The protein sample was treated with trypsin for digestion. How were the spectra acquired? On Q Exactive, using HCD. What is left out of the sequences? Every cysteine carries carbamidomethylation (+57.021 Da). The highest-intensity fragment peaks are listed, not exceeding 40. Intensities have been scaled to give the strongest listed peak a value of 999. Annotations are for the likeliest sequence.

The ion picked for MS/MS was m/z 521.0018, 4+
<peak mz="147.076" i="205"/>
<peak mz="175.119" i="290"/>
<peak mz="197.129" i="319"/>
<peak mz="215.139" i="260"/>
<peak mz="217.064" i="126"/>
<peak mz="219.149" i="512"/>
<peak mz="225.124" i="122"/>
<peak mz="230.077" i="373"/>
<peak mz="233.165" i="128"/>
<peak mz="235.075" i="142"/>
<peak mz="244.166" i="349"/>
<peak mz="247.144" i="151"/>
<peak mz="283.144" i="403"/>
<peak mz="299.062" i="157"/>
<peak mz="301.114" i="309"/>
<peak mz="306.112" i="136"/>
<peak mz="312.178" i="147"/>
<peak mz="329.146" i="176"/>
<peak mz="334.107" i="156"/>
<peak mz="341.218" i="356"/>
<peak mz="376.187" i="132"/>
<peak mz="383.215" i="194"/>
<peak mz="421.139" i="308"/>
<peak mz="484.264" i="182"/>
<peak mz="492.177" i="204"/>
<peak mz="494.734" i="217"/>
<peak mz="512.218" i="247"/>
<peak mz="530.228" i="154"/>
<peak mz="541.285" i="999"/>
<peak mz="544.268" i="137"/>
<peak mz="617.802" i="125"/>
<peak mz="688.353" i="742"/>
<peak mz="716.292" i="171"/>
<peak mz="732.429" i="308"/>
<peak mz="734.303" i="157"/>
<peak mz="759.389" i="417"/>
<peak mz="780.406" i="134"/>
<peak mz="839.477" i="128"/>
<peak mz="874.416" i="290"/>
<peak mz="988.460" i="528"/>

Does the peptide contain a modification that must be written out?
Yes, report oxidation on M5.

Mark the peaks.
y1 +R 175.119, y2 +H 312.178, y3 +A 383.215, y4 +T 484.264, y5 +G 541.285, y6 +F 688.353, y7 +A 759.389, y8 +D 874.416, y9 +N 988.460, y9++ 494.734, y10++ +V 544.268, y11++ +F 617.802, b7 734.303, b2-H2O 225.124, b5-H2O 530.228, b7-H2O 716.292, a2 215.139, SM[Oxidation]-H2O internal 217.064, FV-CO internal 219.149, ND internal 230.077, SM[Oxidation] internal 235.075, FV internal 247.144, NDA internal 301.114, ASM[Oxidation] internal 306.112, VND internal 329.146, M[Oxidation]AD internal 334.107, DIF internal 376.187, SM[Oxidation]AD internal 421.139

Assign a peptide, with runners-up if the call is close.
ELASM[Oxidation]ADIFVNDAFGTAHR
Estimated probability: 0.99
Also possible: -